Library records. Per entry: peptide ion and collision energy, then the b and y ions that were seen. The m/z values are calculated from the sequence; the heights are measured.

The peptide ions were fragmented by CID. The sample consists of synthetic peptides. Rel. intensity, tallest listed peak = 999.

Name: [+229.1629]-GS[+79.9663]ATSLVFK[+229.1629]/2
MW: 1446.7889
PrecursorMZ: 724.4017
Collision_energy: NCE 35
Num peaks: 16
287.192 160 b1
376.276 500 y1
454.190 250 b2
462.292 30 y6^2
523.344 999 y2
525.227 50 b3
622.413 609 y3
626.275 80 b4
735.497 300 y4
822.529 509 y5
826.391 40 b6
923.576 460 y6
925.459 420 b7
994.613 999 y7
1072.528 190 b8
1161.612 20 y8

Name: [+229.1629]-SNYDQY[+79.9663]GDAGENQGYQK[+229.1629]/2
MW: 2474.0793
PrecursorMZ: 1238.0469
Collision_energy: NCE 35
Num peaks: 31
376.276 70 y1
431.245 70 b2
504.334 90 y2
576.796 20 y8^2
594.308 120 b3
612.315 40 y9^2
667.398 80 y3
709.335 999 b4
724.419 230 y4
819.854 20 y12^2
837.394 160 b5
852.478 120 y5
966.521 400 y6
1080.424 140 b6
1095.563 60 y7
1137.445 110 b7
1152.585 270 y8
1223.622 769 y9
1252.472 839 b8
1323.509 140 b9
1338.649 80 y10
1380.531 30 b10
1395.670 190 y11
1509.573 170 b11
1623.616 80 b12
1638.700 70 y12
1751.675 120 b13
1766.758 50 y13
1808.696 30 b14
1881.785 50 y14
1971.760 60 b15

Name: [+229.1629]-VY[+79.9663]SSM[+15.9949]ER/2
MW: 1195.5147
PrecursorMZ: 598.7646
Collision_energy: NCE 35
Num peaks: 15
175.119 370 y1
269.618 40 y4^2
304.162 360 y2
313.134 70 y5^2
329.239 290 b1
434.649 200 y6^2
451.197 170 y3
538.229 480 y4
572.268 470 b2
625.261 90 y5
659.300 230 b3
746.332 290 b4
868.291 320 y6
893.368 320 b5
1022.410 999 b6

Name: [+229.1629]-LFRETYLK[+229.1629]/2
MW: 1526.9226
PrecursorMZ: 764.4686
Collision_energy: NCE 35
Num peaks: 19
343.254 390 b1
376.276 999 y1
377.239 130 y4^2
388.237 10 b4^2
489.360 470 y2
490.323 320 b2
519.811 150 y6^2
576.834 80 b7^2
593.345 220 y7^2
646.424 420 b3
652.423 430 y3
753.471 450 y4
775.466 230 b4
876.514 130 b5
882.513 709 y5
1038.615 120 y6
1039.577 320 b6
1152.661 749 b7
1185.683 180 y7

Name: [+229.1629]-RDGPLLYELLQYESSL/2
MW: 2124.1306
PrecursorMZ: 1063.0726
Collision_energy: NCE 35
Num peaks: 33
386.271 98 b1
435.209 20 y4
501.298 588 b2
558.320 59 b3
587.327 274 b8^2
598.272 59 y5
643.869 196 b9^2
655.372 20 b4
700.411 176 b10^2
726.330 78 y6
764.440 725 b11^2
768.457 215 b5
839.415 235 y7
845.972 313 b12^2
881.541 294 b6
910.493 999 b13^2
952.499 98 y8
954.009 627 b14^2
997.525 490 b15^2
1044.604 196 b7
1081.541 39 y9
1173.646 353 b8
1244.604 39 y10
1286.731 313 b9
1357.689 78 y11
1399.815 333 b10
1470.773 20 y12
1527.873 313 b11
1567.825 39 y13
1624.847 294 y14
1690.937 59 b12
1739.874 20 y15
1819.979 20 b13

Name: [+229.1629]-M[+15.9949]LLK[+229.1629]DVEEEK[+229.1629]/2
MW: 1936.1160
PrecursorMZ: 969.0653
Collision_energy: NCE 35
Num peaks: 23
376.276 270 y1
377.206 30 b1
490.290 10 b2
505.318 220 y2
538.333 40 b5^2
603.374 20 b3
634.361 330 y3
652.388 20 b7^2
667.882 50 y7^2
716.910 10 b8^2
724.424 30 y8^2
763.404 100 y4
780.966 130 y9^2
862.472 999 y5
977.499 220 y6
1075.659 460 b5
1174.727 130 b6
1303.770 220 b7
1334.757 180 y7
1432.812 120 b8
1447.841 80 y8
1560.925 120 y9
1561.855 310 b9

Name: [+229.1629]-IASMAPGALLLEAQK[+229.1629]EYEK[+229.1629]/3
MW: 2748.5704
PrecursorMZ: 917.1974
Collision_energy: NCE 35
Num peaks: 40
343.254 120 b1
376.276 200 y1
414.291 110 b2
501.323 190 b3
505.318 70 y2
577.845 80 y5^2
632.364 300 b4
641.874 50 y6^2
668.382 180 y3
677.393 260 y7^2
703.401 549 b5
741.914 90 y8^2
797.424 160 y4
798.456 130 y9^2
800.454 20 b6
854.998 70 y10^2
857.475 50 b7
928.512 120 b8
947.059 40 y12^2
975.569 60 y13^2
977.084 160 b15^2
1024.096 999 y14^2
1041.596 360 b9
1059.614 360 y15^2
1123.137 100 b17^2
1125.134 170 y16^2
1154.681 200 y5
1168.650 300 y17^2
1187.658 180 b18^2
1204.169 380 y18^2
1267.765 50 b11
1282.741 70 y6
1353.778 130 y7
1396.807 60 b12
1467.844 20 b13
1482.820 80 y8
1595.905 70 y9
1708.989 30 y10
1822.073 10 y11
1893.110 20 y12

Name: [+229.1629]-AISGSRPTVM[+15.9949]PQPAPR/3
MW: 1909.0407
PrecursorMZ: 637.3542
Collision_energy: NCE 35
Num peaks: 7
401.243 999 b6^2
623.345 666 b10^2
665.373 333 y6
735.900 333 b12^2
748.886 333 y14^2
805.428 333 y15^2
819.945 666 b14^2

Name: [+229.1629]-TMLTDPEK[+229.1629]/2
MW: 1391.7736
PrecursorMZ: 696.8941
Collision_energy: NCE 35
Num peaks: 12
331.218 40 b1
376.276 120 y1
462.258 60 b2
575.342 70 b3
602.371 999 y3
676.390 50 b4
717.398 20 y4
791.417 949 b5
818.446 40 y5
931.530 30 y6
1017.512 40 b7
1062.570 30 y7

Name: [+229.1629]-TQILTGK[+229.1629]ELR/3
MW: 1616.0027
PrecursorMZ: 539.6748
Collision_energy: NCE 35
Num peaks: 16
175.119 60 y1
288.203 460 y2
331.218 20 b1
416.266 30 y5^2
459.276 70 b2
466.790 30 y6^2
523.332 60 y7^2
572.361 120 b3
579.874 30 y8^2
600.889 80 b7^2
643.903 70 y9^2
665.411 999 b8^2
685.445 60 b4
721.953 220 b9^2
786.492 20 b5
831.525 10 y5

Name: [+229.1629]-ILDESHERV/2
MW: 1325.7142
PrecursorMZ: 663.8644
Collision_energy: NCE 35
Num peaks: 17
274.187 77 y2
343.254 138 b1
403.230 15 y3
456.338 92 b2
462.753 31 b6^2
527.274 108 b7^2
540.289 46 y4
571.365 999 b3
605.325 200 b8^2
627.321 292 y5
700.408 246 b4
756.363 815 y6
787.440 108 b5
871.390 108 y7
924.499 61 b6
984.474 230 y8
1053.541 138 b7

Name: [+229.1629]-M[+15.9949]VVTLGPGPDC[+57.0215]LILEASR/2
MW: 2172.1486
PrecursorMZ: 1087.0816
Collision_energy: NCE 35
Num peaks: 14
575.342 200 b3
676.390 133 b4
789.474 200 b5
846.496 266 b6
961.514 466 y8
1173.593 133 y10
1212.650 133 b10
1230.615 133 y11
1327.667 733 y12
1384.689 999 y13
1497.773 200 y14
1598.848 333 b13
1697.889 133 y16
1796.958 67 y17

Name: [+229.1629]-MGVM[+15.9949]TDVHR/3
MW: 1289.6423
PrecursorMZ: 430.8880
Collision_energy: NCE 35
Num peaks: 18
156.593 35 y2^2
175.119 118 y1
206.127 153 y3^2
263.640 35 y4^2
312.178 223 y2
314.164 118 y5^2
361.211 71 b1
387.682 200 y6^2
411.246 329 y3
418.232 141 b2
517.301 999 b3
526.273 306 y4
558.773 129 b8^2
627.321 599 y5
664.336 141 b4
774.356 12 y6
880.411 59 b6
979.479 24 b7